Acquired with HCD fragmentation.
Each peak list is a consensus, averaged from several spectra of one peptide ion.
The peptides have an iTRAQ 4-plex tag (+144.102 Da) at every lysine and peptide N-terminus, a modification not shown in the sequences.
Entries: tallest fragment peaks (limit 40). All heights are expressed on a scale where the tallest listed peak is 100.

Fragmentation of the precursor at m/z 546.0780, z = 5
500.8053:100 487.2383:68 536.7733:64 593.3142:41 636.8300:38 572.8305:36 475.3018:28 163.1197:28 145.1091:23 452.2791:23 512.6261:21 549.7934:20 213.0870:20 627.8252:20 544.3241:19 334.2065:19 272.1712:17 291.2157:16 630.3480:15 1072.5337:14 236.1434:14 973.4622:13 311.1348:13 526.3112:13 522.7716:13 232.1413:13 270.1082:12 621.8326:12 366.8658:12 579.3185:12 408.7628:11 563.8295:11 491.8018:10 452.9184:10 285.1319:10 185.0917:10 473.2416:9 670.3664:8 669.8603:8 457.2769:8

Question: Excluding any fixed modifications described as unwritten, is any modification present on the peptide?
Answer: Yes. The peptide carries the following: phosphorylation on S18.

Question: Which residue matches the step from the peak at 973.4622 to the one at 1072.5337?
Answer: It works out to 99.0715, which fits valine (V) (residue mass 99.0684).

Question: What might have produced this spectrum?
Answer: SPERTEEVLSPDGSPSKS[Phospho]PSK (prob. 0.90)

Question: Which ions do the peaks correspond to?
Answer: 500.81 y7-H3PO4++, 487.24 b7++, 536.77 b8++, 593.31 b9++, 636.83 b10++, 572.83 y9-H3PO4++, 475.30 y3, 145.11 tag ion, 452.28 y6-H3PO4++, 549.79 y7++, 213.09 int PD, 627.83 b10-H2O++, 544.32 y4-H3PO4, 291.22 y1, 630.35 y10-H3PO4++, 1072.53 b8, 973.46 b7, 232.14 b1, 270.11 int PDG, 366.87 y7+++, 408.76 y5-H3PO4++, 185.09 int SP

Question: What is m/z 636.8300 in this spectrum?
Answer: The ion at m/z 636.8300 is b10++, corresponding to the first 10 residues (SPERTEEVLS), charge 2+.

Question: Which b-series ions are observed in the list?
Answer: b1, b7, b8, b9 and b10.

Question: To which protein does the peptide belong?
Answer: Gamma-adducin (Add3, Q9QYB5), residues 664 to 684.